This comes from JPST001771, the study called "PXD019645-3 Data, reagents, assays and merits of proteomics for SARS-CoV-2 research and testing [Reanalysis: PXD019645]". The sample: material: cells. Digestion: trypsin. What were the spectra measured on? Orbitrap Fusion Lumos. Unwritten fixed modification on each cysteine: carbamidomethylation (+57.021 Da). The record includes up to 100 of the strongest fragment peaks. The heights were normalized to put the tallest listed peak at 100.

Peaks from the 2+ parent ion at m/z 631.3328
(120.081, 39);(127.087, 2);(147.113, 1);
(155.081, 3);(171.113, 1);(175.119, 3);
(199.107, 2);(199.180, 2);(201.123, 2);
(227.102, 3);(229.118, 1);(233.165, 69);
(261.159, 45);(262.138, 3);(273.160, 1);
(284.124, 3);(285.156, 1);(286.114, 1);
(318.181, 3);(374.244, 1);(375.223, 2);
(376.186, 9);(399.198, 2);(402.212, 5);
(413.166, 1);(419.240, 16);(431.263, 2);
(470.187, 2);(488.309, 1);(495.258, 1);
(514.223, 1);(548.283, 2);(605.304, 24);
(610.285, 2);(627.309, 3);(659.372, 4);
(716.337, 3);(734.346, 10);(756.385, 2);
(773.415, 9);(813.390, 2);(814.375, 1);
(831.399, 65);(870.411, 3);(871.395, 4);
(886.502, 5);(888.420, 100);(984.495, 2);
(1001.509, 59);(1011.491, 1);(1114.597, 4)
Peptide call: FLIGPEGEPFR
Chance of being right: 99%
Competing matches: n/a
PTMs: none; Chemical formula: C60H88N14O16; Monoisotopic mass: 1260.6503 Da; Error: +0.6 ppm; Explained intensity: 88%; Residues whose order the peaks leave open: P9-F10
Annotated peaks: immonium F at 120.081 | int(GP-CO) at 127.087 | int(GP) at 155.081 | int(IG) at 171.113 | y1 at 175.119 | int(PE-CO) at 199.107 | int(PE) at 227.102 | a2 at 233.165 | b2 at 261.159 | int(GPE) at 284.124 | b3 at 374.244 | y3-NH3 at 402.212 | int(PEGE) at 413.166 | y3 at 419.240 | b4 at 431.263 | y4 at 548.283 | y5 at 605.304 | y6-H2O at 716.337 | y6 at 734.346 | y7-H2O at 813.390 | y7-NH3 at 814.375 | y7 at 831.399 | y8-H2O at 870.411 | y8-NH3 at 871.395 | y8 at 888.420 | y9 at 1001.509 | y10 at 1114.597